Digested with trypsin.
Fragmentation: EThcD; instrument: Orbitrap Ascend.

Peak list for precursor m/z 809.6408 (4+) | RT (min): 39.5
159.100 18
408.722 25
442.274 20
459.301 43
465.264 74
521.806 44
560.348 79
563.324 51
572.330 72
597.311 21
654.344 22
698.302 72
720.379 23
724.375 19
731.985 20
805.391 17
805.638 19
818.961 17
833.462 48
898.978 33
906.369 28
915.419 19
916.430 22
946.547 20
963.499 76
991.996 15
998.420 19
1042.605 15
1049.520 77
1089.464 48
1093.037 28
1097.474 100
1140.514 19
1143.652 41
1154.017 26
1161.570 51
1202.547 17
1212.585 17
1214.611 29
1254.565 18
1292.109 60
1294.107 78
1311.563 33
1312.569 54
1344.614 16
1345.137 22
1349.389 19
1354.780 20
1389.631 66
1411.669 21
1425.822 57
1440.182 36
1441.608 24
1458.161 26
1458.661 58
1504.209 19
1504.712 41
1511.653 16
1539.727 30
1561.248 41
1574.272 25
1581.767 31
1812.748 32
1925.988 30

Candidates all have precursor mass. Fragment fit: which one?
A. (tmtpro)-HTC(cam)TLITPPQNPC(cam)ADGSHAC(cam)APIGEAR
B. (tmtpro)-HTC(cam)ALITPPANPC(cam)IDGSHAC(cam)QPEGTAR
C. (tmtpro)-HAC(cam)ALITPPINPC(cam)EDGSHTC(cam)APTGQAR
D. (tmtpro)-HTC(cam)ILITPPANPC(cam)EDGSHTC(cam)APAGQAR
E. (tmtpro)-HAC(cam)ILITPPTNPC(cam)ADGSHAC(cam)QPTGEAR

D
Matched b, y, c and z ions per candidate: 9 for A, 10 for B, 8 for C, 39 for D and 12 for E.

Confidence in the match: 0.99
Fragment assignments: y21++ (1097.474); c2 (560.348); c16++ (1049.520); c14++ (963.499); b5++ (465.264); b7++ (572.330); y20+++ (698.302); z26++ (1389.631); c20++ (1292.109); c10 (1425.822); z13+H (1312.569); c18++ (1161.570); b7-H2O++ (563.324); c4 (833.462); z21++ (1089.464); b6++ (521.806); c1 (459.301); c25++ isotope (1504.712); b7 (1143.652); c24++ (1440.182); c13++ (898.978); z13 (1311.563); z17+H (1812.748); c26++ (1539.727); c14 (1925.988); z17++ (906.369); c17++ (1093.037); y22++ (1154.017); b4++ (408.722); z14+H (1441.608); c3 (720.379); z9+H (916.430); z7 (654.344); c23++ (1411.669); y21+++ (731.985); b1 (442.274); c5 (946.547); c9 (1354.780); y19++ (998.420); c25++ (1504.209); prec-NH3++++ isotope (805.638); z9 (915.419); z1 (159.100); z23++ (1202.547); c12++ (818.961); prec-NH3++++ (805.391); b6 (1042.605)